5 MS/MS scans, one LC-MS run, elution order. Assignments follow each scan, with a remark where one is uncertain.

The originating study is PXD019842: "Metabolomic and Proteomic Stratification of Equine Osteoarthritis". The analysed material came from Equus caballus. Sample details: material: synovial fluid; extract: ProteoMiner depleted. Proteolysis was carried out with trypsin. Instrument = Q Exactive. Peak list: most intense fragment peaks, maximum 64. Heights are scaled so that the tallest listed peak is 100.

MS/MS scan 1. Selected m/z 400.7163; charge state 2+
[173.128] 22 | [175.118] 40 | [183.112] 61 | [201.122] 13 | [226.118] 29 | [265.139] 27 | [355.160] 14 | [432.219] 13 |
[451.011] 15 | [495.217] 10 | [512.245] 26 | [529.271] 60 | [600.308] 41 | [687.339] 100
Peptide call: ISAPQER [high, 99%]
Bonds covered: 5 of 6; Order not shown by the fragments: Q5-E6
Peak assignments:
175.118 → y1
432.219 → y3
529.271 → y4
265.139 → y4^2
600.308 → y5
687.339 → y6
201.122 → b2
512.245 → y4-NH3
183.112 → b2-H2O
173.128 → a2
226.118 → internal PQ
355.160 → internal PQE

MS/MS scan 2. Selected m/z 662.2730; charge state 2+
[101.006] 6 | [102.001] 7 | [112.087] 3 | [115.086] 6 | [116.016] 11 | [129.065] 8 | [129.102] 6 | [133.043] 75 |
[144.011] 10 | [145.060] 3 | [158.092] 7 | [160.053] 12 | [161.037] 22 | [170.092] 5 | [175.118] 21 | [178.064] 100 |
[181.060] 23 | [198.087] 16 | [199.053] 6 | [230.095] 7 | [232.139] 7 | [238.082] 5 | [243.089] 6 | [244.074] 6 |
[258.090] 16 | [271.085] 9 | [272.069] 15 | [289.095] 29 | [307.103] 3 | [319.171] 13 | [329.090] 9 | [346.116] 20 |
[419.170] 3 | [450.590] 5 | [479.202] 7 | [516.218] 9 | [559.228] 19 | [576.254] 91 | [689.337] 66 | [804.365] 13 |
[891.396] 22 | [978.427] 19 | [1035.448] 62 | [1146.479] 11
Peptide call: C(+57.02)QGSSDLPC(+57.02)SGR [high, 99%]
Bonds covered: 10 of 11; Protein match: Integrin beta-like protein 1 (ITGBL1, A0A9L0SZM1); Position in protein: 327-338; Protein's organism: Equus caballus; Order not shown by the fragments: C1-Q2
Peak assignments:
175.118 → y1
232.139 → y2
319.171 → y3
479.202 → y4
576.254 → y5
689.337 → y6
804.365 → y7
891.396 → y8
978.427 → y9
1035.448 → y10
289.095 → b2
346.116 → b3
158.092 → y1-NH3
559.228 → y5-NH3
1146.479 → y11-NH3
271.085 → b2-H2O
272.069 → b2-NH3
329.090 → b3-NH3
133.043 → a1
145.060 → internal GS
230.095 → internal PC(+57.02)-CO
258.090 → internal PC(+57.02)
112.087 → Imm-R-NH3

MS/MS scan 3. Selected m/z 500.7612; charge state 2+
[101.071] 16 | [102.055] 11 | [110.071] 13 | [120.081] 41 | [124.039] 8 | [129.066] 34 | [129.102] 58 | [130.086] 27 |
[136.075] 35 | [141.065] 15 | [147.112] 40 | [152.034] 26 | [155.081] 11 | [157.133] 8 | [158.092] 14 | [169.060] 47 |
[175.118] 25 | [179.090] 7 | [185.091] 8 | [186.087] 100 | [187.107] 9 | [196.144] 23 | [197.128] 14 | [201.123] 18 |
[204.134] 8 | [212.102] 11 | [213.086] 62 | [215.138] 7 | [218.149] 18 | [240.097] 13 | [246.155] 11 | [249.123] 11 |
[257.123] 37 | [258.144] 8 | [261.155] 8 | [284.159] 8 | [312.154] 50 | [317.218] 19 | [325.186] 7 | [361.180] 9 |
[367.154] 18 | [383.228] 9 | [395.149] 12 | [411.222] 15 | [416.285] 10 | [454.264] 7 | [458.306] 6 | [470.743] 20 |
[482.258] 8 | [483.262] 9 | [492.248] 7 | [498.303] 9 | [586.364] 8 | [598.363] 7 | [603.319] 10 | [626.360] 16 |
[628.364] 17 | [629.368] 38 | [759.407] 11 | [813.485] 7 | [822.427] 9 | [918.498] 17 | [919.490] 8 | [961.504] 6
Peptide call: unidentified

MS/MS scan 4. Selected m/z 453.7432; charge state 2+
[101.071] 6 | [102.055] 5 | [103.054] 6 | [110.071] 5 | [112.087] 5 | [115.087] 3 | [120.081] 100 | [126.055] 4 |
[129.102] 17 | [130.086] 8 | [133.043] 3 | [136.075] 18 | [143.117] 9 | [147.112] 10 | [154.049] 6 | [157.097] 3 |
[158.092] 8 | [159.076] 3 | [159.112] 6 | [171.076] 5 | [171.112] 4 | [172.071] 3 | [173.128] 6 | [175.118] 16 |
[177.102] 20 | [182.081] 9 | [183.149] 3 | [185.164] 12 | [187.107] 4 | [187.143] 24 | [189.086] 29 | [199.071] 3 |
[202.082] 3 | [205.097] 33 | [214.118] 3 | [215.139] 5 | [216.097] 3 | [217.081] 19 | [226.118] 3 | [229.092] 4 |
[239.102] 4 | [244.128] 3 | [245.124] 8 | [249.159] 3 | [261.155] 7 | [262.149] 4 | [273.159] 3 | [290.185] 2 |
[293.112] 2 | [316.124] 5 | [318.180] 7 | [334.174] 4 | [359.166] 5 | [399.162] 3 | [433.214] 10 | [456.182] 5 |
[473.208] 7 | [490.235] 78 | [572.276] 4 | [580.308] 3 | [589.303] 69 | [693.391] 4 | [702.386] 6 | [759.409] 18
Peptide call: FGIVGGNSR [high, 99%]
Bonds covered: 7 of 8; Protein match: Fibulin-7 (FBLN7, F6WD07); Position in protein: 401-409; Protein's organism: Equus caballus; Order not shown by the fragments: G6-N7
Peak assignments:
175.118 → y1
262.149 → y2
433.214 → y4
490.235 → y5
589.303 → y6
702.386 → y7
759.409 → y8
205.097 → b2
318.180 → b3
158.092 → y1-NH3
245.124 → y2-NH3
359.166 → y3-NH3
473.208 → y5-NH3
572.276 → y6-NH3
177.102 → a2
290.185 → a3
129.102 → internal VG-CO
143.117 → internal GI-CO
157.097 → internal VG
171.112 → internal GI
172.071 → internal GN
202.082 → internal NS
214.118 → internal VGG
229.092 → internal GGN
316.124 → internal GGNS
112.087 → Imm-R-NH3
120.081 → Imm-F

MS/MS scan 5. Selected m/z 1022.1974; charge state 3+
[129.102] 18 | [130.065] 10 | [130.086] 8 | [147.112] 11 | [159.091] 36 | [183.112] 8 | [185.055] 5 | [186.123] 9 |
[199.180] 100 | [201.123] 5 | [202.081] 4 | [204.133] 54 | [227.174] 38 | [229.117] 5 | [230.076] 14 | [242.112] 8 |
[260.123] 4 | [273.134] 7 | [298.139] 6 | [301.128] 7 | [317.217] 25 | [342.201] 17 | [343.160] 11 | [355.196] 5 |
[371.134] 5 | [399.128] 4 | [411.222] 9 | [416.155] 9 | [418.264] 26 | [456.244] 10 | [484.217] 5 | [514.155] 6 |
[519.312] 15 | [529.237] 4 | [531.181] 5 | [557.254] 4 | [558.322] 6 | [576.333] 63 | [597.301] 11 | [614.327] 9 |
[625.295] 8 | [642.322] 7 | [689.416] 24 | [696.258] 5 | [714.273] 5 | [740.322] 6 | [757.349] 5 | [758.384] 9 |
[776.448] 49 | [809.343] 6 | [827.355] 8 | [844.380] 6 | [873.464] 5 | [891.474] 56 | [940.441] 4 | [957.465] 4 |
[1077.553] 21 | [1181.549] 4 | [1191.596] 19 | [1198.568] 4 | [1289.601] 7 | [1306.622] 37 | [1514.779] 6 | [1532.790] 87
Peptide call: no reliable match